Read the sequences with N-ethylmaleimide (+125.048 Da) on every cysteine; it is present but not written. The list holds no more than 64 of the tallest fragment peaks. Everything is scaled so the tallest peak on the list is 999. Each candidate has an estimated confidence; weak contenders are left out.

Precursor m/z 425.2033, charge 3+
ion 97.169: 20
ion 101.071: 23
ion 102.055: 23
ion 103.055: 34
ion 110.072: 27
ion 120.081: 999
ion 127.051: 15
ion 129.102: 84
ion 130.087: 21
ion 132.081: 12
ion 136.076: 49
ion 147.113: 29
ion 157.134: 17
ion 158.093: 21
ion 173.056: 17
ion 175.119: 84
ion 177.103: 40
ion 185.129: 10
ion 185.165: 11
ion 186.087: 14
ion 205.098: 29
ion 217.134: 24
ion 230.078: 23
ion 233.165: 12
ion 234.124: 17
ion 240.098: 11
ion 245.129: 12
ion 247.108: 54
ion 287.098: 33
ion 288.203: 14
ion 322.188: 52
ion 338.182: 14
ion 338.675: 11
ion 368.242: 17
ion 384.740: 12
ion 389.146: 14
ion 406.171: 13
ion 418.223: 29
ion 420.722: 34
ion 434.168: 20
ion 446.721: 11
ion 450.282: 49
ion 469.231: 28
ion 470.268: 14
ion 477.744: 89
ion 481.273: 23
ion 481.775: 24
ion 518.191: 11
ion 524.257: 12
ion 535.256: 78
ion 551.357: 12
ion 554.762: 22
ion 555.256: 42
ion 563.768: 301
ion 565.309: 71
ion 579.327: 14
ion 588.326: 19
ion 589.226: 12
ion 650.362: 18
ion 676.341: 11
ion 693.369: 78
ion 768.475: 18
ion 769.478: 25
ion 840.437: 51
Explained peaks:
101.07,Imm-Q
120.08,Imm-F
158.09,y1-NH3
173.06,internal GD
175.12,y1
177.10,a2
205.10,b2
217.13,y3-NH3^2
230.08,internal DN
287.10,internal GDN
322.19,y2
338.18,y5-H2O^2
338.68,y5-NH3^2
406.17,a4
420.72,y6^2
434.17,b4
450.28,y3
469.23,y7-NH3^2
477.74,y7^2
535.26,y8^2
554.76,y9-H2O^2
555.26,y9-NH3^2
563.77,y9^2
565.31,y4
676.34,y5-NH3
693.37,y5
840.44,y6
Top hit: FGDNFQDKFR
Conf.: firm, 99%
Other contenders: n/a
Modifications: none; Elemental formula: C58H80N16O17; Calculated mass: 1272.5887 Da; Precursor mass error: -0.5 ppm; Matched intensity: 75%; Bonds covered: 9 of 9; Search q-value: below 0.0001; Organism: Drosophila melanogaster; Observed mass: 1272.588 Da

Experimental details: organism=Drosophila melanogaster. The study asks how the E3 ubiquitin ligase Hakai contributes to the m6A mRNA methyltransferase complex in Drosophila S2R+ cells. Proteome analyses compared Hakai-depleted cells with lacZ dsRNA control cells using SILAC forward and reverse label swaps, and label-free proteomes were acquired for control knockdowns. Sample conditions: strain: S2R+; material: cells; genotype: control knockdown (lacZ dsRNA). The protein sample was treated with trypsin for digestion. Fragmentation was carried out by HCD, with Q Exactive Plus as the instrument.